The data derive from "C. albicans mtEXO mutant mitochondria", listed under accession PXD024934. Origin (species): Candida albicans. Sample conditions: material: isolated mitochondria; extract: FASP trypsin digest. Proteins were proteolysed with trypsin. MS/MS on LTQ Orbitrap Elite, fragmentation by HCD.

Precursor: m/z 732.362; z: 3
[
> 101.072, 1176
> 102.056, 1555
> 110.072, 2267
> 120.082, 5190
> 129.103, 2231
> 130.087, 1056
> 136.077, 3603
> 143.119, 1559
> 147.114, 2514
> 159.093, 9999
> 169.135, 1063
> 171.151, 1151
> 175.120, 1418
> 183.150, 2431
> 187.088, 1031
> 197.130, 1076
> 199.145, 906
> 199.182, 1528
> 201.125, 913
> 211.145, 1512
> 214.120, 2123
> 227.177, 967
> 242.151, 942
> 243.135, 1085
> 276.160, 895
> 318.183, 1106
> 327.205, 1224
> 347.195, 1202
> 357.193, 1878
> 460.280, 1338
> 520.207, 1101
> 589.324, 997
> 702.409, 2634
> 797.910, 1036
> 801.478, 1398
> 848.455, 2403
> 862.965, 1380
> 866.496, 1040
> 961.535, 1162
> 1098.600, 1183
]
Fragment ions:
147.114  y1
276.160  y2
347.195  y3
460.280  y4
589.324  y5
702.409  y6
801.478  y7
357.193  b3
129.103  y1-H2O
130.087  y1-NH3
143.119  a2
243.135  int(LE)
520.207  int(PGSYD)
101.072  immonium Q
102.056  immonium E
120.082  immonium F
136.077  immonium Y
159.093  immonium W
Ranked matches:
1. GLWFQPGSYDNEVLELAEK	0.90
Modifications: none
Formula: C101H147N23O32
Monoisotopic mass: 2194.0582 Da
Intensity explained: 58%
Cleavages seen: 8 of 18
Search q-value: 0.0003
Protein: CoA-binding domain-containing protein (CAALFM_C112140WA, Q5A3M0)
Protein positions: 117-135